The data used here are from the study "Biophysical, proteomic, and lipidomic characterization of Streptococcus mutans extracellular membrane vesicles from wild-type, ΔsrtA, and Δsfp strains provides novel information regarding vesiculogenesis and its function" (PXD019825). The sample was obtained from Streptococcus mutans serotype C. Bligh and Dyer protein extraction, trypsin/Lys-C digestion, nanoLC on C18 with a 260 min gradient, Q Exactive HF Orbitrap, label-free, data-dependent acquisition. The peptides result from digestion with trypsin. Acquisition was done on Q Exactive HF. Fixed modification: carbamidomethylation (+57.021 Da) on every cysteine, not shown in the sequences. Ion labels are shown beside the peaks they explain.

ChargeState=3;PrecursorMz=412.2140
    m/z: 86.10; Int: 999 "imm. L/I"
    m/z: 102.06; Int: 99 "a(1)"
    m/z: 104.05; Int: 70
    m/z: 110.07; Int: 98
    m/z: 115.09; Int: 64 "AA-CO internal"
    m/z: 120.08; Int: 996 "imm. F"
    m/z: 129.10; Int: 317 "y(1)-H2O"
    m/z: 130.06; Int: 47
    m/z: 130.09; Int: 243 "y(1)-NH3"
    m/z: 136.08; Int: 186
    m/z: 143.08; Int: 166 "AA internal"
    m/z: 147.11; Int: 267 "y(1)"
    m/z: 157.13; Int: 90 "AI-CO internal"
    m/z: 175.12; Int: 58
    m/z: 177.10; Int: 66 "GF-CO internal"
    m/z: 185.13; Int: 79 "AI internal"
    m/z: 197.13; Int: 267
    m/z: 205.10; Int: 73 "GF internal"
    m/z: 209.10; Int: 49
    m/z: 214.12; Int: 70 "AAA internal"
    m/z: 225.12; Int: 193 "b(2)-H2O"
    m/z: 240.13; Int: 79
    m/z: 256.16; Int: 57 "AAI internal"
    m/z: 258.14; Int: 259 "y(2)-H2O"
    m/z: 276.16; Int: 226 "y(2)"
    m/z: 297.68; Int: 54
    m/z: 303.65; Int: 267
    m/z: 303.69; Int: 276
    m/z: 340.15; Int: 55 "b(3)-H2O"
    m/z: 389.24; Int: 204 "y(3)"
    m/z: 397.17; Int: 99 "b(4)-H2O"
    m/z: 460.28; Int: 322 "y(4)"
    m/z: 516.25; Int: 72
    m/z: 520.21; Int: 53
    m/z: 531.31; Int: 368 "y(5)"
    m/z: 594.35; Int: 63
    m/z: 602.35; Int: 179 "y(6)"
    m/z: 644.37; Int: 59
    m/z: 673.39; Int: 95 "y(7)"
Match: ELDGFAAAAIEK (99%)
Mods: none
Monoisotopic mass: 1233.6241 Da
Mass error: -3.2 ppm
Matched intensity: 77%
Cleavages seen: 7 of 11
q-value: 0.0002
Order not fixed by the main ion series: E1-F5